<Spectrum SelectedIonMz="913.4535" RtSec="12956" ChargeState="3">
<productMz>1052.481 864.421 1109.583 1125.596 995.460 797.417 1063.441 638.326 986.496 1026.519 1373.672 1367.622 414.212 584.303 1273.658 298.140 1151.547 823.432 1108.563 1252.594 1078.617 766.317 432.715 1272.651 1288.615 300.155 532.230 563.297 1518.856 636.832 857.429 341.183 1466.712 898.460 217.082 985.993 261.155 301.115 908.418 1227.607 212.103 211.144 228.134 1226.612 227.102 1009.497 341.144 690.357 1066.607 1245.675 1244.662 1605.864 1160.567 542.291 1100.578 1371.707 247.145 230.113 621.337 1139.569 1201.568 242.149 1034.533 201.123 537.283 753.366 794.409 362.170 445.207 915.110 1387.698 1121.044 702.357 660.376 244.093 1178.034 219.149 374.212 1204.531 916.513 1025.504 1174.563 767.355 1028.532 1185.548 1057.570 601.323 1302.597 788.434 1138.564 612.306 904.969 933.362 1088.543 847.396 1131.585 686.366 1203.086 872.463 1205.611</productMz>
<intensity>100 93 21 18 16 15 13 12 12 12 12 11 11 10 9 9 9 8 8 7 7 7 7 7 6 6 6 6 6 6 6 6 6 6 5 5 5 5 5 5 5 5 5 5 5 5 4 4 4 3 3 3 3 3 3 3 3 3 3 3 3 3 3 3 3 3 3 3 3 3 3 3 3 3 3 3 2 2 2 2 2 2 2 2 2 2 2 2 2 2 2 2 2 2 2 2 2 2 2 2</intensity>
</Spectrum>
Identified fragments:
ion	m/z
y3 +QAR	374.212
y4 +Y	537.283
y5 +T	638.326
y7 +PE	864.421
y7^2	432.715
y8 +M	995.460
y9 +G	1052.481
y10 +V	1151.547
y11 +T	1252.594
y12 +D	1367.622
y13 +V	1466.712
b3 +ALD	300.155
b6 +QGV	584.303
b8 +NV	797.417
b9 +T	898.460
b10 +Q	1026.519
b11 +V	1125.596
b12 +F	1272.651
b13 +V	1371.707
y7-NH3	847.396
b10-NH3	1009.497
b11-NH3	1108.563
a12	1244.662
internal-VT	201.123
internal-TQ-H2O	212.103
internal-DT	217.082
internal-VF-CO	219.149
internal-PE	227.102
internal-QV	228.134
internal-TQ	230.113
internal-DQ	244.093
internal-VF	247.145
internal-DQG	301.115
internal-FVD	362.170
a12+i	1245.675
b12+i	1273.658
Proposed sequence: ALDQGVNVTQVFVDTVGMPETYQAR
Probability: 0.99
Calculated monoisotopic mass: 2737.3381 Da; Precursor error: +0.2 ppm; Intensity explained: 59%; Cleavages seen: 16 of 24; Protein match: Ribonuclease H2 subunit A (RNASEH2A, O75792)

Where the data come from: organism=Homo sapiens. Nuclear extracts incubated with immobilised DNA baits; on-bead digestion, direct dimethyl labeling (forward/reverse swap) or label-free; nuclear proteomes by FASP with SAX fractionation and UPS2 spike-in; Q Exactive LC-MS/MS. The sample: material: peripheral blood mononuclear cell nuclear extract; treatment: none (nuclear proteome); extract: nuclear extract, FASP digest; method: label-free, SAX fractionation; fraction: SAX pH 3. MS/MS fragmentation: HCD.